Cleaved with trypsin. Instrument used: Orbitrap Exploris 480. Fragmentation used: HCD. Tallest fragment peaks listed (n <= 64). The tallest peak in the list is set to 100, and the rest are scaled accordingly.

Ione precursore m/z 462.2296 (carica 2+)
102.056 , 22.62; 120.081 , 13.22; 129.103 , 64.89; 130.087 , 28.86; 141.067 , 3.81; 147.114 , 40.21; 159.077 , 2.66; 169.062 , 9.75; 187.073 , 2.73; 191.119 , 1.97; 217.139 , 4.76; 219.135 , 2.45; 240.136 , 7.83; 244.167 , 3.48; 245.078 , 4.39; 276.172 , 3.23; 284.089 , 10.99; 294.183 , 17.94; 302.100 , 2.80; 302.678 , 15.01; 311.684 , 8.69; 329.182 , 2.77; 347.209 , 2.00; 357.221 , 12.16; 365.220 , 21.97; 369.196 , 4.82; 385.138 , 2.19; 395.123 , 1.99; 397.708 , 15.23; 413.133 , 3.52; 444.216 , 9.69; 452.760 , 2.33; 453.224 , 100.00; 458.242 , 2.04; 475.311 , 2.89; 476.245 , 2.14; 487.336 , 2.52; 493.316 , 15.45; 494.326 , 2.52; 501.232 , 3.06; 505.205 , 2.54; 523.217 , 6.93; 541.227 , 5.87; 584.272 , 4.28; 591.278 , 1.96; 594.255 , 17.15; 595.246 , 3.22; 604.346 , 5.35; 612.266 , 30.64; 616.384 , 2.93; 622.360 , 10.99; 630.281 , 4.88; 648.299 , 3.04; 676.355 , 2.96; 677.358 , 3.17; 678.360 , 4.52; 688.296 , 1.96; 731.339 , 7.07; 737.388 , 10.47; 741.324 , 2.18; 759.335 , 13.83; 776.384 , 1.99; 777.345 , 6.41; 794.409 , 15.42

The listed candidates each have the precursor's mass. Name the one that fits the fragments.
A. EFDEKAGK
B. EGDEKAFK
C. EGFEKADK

Choice B, EGDEKAFK. b and y ions that find a matching peak: 4 for A, 14 for B and 8 for C.

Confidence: secure
Explained peaks: 453.224 precursor-H2O(2+) | 129.103 y1-H2O | 147.114 y1 | 612.266 b6-H2O | 130.087 y1-NH3 | 102.056 a1 | 365.220 y3 | 294.183 y2 | 493.316 y4 | 794.409 y7 | 397.708 y7(2+) | 302.678 y5-H2O(2+) | 759.335 b7-H2O | 120.081 Imm-F | 284.089 b3-H2O | 622.360 y5 | 737.388 y6 | 169.062 b2-H2O | 311.684 y5(2+) | 777.345 b7 | 541.227 b5-H2O | 604.346 y5-H2O | 630.281 b6 | 369.196 y6(2+) | 245.078 internal DE | 413.133 b4-H2O | 276.172 y2-H2O | 302.100 b3 | 329.182 internal EKA | 187.073 b2 | 159.077 a2 | 347.209 y3-H2O